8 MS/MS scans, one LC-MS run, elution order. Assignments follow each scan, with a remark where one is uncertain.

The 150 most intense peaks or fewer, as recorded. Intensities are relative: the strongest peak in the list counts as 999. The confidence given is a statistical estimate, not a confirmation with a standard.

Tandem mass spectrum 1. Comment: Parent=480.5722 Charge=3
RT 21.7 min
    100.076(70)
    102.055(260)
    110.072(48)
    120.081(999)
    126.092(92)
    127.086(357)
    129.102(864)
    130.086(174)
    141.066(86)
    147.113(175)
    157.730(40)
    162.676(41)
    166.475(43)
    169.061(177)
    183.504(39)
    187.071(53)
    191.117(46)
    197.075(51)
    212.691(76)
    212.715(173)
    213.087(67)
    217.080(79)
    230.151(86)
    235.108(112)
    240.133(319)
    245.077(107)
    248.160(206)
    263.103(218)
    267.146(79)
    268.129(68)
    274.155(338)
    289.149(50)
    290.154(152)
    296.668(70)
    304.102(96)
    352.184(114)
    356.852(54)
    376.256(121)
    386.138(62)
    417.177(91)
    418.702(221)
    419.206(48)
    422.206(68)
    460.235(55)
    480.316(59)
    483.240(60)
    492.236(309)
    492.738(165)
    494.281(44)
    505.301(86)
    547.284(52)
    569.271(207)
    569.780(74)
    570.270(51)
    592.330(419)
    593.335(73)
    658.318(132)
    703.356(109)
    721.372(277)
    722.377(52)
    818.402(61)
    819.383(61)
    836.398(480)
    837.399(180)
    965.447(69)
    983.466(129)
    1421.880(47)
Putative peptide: EGVK[Acetyl]FDESEKTK selected as M+1 - 90%
Explained intensity: 66%
Fragment ions: a(1) 102.055, imm. F 120.081, imm. K(ac)-NH3 126.092, y(1)-H2O 129.102, y(1)-NH3 130.086, y(1) 147.113, b(2)-H2O 169.061, b(2) 187.071, ES internal 217.080, y(2)-H2O 230.151, FD-CO internal 235.108, DE internal 245.077, y(2) 248.160, FD internal 263.103, b(3)-H2O 268.129, y(5)²⁺ 296.668, y(6)-H2O²⁺ 352.184, y(3) 376.256, y(7)²⁺ 418.702, y(7)²⁺ iso1 419.206, y(8)²⁺ 492.236, y(8)²⁺ iso1 492.738, y(4) 505.301, y(5) 592.330, y(5) iso1 593.335, y(6)-H2O 703.356, y(6) 721.372, y(6) iso1 722.377, y(7) 836.398, y(7) iso1 837.399, y(8)-H2O 965.447, y(8) 983.466

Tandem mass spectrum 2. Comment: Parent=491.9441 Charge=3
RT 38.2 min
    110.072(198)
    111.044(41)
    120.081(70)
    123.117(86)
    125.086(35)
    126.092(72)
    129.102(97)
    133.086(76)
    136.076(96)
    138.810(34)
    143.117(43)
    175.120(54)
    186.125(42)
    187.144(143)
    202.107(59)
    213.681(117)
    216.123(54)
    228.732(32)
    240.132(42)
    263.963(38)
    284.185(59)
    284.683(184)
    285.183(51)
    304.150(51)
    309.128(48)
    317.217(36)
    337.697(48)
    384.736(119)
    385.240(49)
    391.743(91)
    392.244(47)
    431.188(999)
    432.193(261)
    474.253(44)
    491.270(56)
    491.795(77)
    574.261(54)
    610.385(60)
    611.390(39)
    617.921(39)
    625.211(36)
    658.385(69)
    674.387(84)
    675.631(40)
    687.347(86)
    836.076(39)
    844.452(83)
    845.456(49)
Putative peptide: KPSC[Carbamidomethyl]TIIPLM[Oxidation]K[Acetyl]K - 45%; else KPSC[Carbamidomethyl]TIIPLM[Oxidation]KK[Acetyl] - 15%; else none of these - 40%
These differ only in where the modification sits.
Fragment ions (best match): imm. K(ac)-NH3 126.092, y(1)-H2O 129.102, imm. K(ac) 143.117, y(2) 317.217, y(5)²⁺ 337.697, b(5) 574.261, y(5) 674.387, b(6) 687.347

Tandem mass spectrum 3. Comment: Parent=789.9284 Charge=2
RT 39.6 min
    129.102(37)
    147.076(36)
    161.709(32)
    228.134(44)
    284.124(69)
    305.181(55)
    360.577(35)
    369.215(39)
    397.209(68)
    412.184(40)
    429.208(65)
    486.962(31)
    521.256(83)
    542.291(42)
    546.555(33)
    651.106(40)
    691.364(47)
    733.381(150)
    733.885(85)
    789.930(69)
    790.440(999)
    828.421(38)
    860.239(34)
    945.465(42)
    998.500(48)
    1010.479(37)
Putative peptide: LPGELAK[Acetyl]HAVSEGTK - 90%
Explained intensity: 32%
Fragment ions: y(1)-H2O 129.102, PGE internal 284.124, y(3) 305.181, a(4) 369.215, b(4) 397.209, y(5) 521.256, y(7) 691.364, y(14)²⁺ 733.381, y(14)²⁺ iso1 733.885, parent²⁺ 789.930, y(8) 828.421

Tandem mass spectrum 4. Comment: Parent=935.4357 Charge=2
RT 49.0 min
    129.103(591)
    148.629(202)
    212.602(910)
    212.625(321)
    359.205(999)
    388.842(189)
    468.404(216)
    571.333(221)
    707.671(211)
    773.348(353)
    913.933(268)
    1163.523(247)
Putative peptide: SGK[Acetyl]YDLDFKSPDDPSR selected as M+1 - 50%; else SGKYDLDFK[Acetyl]SPDDPSR selected as M+1 - 10%; else none of these - 40%
These differ only in where the modification sits.
Fragment ions (best match): y(3) 359.205, y(7) 773.348, y(10) 1163.523

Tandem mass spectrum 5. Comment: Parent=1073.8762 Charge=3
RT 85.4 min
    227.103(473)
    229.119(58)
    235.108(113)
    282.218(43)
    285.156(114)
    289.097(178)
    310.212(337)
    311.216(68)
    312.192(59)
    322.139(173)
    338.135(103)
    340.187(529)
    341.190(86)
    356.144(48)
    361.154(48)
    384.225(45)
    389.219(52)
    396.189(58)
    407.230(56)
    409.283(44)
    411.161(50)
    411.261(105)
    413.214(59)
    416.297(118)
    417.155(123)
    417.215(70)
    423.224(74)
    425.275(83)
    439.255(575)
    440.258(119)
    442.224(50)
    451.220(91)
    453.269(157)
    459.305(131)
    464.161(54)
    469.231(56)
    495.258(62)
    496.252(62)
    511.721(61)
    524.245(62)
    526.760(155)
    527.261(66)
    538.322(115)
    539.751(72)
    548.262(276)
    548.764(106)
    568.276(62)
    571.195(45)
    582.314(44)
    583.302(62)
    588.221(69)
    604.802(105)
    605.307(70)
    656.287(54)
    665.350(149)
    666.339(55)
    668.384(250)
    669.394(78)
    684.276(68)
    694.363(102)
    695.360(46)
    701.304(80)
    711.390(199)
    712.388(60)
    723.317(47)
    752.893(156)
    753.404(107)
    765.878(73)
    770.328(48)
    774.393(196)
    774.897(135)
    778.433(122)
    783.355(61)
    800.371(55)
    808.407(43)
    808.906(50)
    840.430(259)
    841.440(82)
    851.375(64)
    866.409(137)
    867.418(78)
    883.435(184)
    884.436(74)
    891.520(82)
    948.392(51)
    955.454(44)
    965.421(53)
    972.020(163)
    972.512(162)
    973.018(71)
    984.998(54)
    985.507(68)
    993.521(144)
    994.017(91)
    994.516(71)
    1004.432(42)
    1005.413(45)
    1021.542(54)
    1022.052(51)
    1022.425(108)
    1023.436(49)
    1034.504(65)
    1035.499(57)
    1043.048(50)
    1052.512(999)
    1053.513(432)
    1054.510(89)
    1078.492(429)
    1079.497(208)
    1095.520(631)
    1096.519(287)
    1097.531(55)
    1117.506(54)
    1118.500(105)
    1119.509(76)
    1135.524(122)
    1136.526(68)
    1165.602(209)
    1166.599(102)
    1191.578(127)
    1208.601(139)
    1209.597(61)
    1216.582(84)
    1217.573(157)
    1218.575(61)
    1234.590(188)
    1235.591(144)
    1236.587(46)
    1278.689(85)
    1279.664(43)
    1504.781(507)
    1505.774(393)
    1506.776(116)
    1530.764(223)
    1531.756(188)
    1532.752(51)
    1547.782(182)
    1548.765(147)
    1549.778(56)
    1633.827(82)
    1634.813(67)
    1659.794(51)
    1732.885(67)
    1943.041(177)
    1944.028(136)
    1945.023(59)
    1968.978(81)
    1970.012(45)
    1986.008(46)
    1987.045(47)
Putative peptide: unassigned

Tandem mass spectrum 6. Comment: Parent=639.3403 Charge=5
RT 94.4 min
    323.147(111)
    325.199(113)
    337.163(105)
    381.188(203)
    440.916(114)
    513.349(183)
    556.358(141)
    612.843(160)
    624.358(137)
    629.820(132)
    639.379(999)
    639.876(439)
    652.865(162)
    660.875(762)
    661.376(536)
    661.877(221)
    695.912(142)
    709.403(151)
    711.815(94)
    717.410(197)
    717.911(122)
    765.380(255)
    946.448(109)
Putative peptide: KDGNASGTTLLEALDC[Carbamidomethyl]ILPPTRPTDK[Carbamyl]PLR - 35%; else none of these - 65%
Fragment ions: y(11)³⁺ 440.916, y(4) 556.358, b(13)²⁺ 629.820, y(11)²⁺ 660.875, y(11)²⁺ iso1 661.376, y(11)²⁺ iso2 661.877, y(12)²⁺ 717.410, y(12)²⁺ iso1 717.911

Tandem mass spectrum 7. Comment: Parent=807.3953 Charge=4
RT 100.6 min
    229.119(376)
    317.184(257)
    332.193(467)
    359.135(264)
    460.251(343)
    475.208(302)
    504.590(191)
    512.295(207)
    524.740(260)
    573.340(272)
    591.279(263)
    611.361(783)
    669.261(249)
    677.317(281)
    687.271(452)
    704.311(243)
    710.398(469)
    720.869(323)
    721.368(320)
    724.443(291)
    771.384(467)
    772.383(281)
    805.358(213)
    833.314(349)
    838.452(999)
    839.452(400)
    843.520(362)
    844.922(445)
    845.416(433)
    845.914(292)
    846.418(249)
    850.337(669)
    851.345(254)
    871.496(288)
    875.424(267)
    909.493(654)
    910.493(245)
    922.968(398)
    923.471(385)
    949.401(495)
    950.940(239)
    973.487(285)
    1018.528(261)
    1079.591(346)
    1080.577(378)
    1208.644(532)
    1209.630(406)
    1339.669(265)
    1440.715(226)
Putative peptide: WGDAGAEYVVESTGVFTTM[Oxidation]EK[Acetyl]AGAHLQGGAK selected as M+1 - 90%
Explained intensity: 42%
Fragment ions: VE internal 229.119, y(4) 332.193, b(3) 359.135, y(5) 460.251, y(6) 573.340, b(7)-H2O 669.261, b(7) 687.271, y(7) 710.398, y(9) 838.452, y(9) iso1 839.452, b(8) 850.337, b(8) iso1 851.345, y(10) 909.493, y(10) iso1 910.493, b(9) 949.401, y(11) 1079.591, y(12) 1208.644

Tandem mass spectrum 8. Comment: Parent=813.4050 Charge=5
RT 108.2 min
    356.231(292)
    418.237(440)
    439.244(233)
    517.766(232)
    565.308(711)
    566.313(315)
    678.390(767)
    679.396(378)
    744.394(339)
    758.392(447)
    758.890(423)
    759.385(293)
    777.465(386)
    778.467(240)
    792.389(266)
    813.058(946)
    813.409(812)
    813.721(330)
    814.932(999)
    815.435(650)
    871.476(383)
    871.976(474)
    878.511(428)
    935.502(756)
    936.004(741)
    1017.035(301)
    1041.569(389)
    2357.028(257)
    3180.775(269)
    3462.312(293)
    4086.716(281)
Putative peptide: AK[Trimethyl]NPWPNVDAHSGVLLQYYGMTEMNYYTVLFGVSR - 35%; else none of these - 65%
Fragment ions: b(3) 356.231, y(4) 418.237, y(5) 565.308, y(5) iso1 566.313, y(6) 678.390, y(6) iso1 679.396, b(14)²⁺ 758.392, b(14)²⁺ iso1 758.890, b(14)²⁺ iso2 759.385, y(7) 777.465, y(7) iso1 778.467, parent⁵⁺ 813.409, b(16)²⁺ 871.476, b(16)²⁺ iso1 871.976, y(8) 878.511, b(17)²⁺ 935.502, b(17)²⁺ iso1 936.004, b(18)²⁺ 1017.035, y(9) 1041.569

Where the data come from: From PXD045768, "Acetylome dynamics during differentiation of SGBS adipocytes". Sample: Homo sapiens. Conditions of this sample: strain: SGBS; material: differentiating adipocytes (cells); treatment: adipogenic differentiation; extract: acetyl-lysine immunoaffinity enriched peptides. The proteins were cleaved with trypsin. The mass spectrometer used for acquisition was Q Exactive HF.